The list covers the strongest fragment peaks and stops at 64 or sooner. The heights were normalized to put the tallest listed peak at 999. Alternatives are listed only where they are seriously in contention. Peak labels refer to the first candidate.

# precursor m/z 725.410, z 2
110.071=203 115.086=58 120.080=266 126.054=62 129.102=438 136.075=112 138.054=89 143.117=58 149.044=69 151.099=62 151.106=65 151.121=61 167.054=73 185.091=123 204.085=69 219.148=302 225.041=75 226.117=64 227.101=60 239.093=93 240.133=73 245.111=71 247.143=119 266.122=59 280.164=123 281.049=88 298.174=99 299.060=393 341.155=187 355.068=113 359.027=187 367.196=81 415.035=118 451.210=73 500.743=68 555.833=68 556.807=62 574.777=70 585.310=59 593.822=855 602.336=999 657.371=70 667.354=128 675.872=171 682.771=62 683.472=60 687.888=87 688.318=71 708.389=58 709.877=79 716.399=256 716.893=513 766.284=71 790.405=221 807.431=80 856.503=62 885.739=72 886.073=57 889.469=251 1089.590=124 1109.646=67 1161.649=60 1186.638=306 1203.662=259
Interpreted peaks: 110.07 imm H, 120.08 imm F, 185.09 internal PS, 219.15 a2, 247.14 b2, 266.12 internal HQ, 280.16 internal PSI-H2O, 298.17 internal PSI, 341.16 y3, 367.20 y6-NH3²⁺, 593.82 y11-NH3²⁺, 602.34 y11²⁺, 667.35 y12-NH3²⁺, 675.87 y12²⁺, 687.89 b12²⁺, 716.40 precursor-H2O²⁺, 716.89 precursor-NH3²⁺, 790.41 y7-NH3, 807.43 y7, 856.50 b8, 889.47 y8-NH3, 1089.59 y10-NH3, 1109.65 b10, 1186.64 y11-NH3, 1203.66 y11
First choice: VFPSIVGRPRHQG (confidence 99%)
PTMs: none | Chemical formula: C65H104N22O16 | Calculated mass: 1448.8001 Da | Matched intensity: 62% | Cleavages seen: 6 of 12 | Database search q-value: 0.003 | Neutral mass: 1448.805 Da | Residues the ladder does not order: P3-V6, G7-R8, P9-R10, H11-Q12

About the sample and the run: The analysed material came from Homo sapiens. Sample conditions: material: tumor tissue; clinical group: clear cell renal cell carcinoma; extract: HLA class II peptides (Tü39 and L243 immunoprecipitation). Protease digestion: not performed. Mass spectrometer LTQ Orbitrap, fragmentation HCD.